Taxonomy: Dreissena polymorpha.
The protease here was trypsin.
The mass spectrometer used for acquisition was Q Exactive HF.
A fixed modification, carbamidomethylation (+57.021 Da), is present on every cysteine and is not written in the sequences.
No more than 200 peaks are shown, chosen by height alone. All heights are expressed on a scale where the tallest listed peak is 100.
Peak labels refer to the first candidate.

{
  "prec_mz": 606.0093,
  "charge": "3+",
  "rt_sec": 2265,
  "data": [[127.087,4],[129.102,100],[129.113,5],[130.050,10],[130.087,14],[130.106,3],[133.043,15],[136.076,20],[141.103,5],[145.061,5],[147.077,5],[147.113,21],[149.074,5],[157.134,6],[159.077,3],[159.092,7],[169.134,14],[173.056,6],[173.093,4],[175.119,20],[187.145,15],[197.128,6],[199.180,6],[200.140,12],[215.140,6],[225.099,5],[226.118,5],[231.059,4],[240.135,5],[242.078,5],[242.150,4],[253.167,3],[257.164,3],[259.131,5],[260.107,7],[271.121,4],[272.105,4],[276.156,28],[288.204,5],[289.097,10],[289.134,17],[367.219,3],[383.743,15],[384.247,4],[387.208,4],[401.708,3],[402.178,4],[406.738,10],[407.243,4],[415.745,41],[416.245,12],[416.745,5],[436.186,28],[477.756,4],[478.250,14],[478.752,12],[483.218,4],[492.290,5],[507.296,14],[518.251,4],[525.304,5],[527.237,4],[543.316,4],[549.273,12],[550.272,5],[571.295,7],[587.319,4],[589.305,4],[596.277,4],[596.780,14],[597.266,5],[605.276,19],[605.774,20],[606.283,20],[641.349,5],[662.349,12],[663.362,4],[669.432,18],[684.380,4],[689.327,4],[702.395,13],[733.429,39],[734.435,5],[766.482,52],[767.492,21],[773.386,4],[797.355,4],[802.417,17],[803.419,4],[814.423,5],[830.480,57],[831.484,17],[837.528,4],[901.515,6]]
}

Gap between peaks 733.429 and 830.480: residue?
Taking the difference yields 97.051, in agreement with proline (P), residue mass 97.053.

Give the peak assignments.
147.113 is y1 +K | 733.429 is y6 | 367.219 is y6++ | 830.480 is y7 +P | 415.745 is y7++ | 901.515 is y8 +A | 543.316 is y10++ +AL | 260.107 is b2 +MQ | 259.131 is b4++ +KE | 802.417 is b7 +ITA | 401.708 is b7++ | 641.349 is b12++ | 129.102 is y1-H2O | 130.087 is y1-NH3 | 669.432 is y6-CH4SO | 766.482 is y7-CH4SO | 383.743 is y7-CH4SO++ | 406.738 is y7-H2O++ | 571.295 is internal PPTM(+15.99)K | 587.319 is internal PTM(+15.99)KI | 684.380 is internal PPTM(+15.99)KI | 384.247 is y7-CH4SO++ isotope | 407.243 is y7-H2O++ isotope | 416.245 is y7++ isotope | 416.745 is y7++ 2nd isotope | 734.435 is y6 isotope | 803.419 is b7 isotope | 831.484 is y7 isotope

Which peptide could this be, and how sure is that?
MQKEITALAPPTM(+15.99)KIK, 99%

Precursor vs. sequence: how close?
m/z (calc) = 606.0072; error = +3.4 ppm.

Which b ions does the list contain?
b2, b4, b7 and b12.

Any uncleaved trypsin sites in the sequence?
It contains 2, located after K3 and K14.

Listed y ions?
y1, y6, y7, y8 and y10.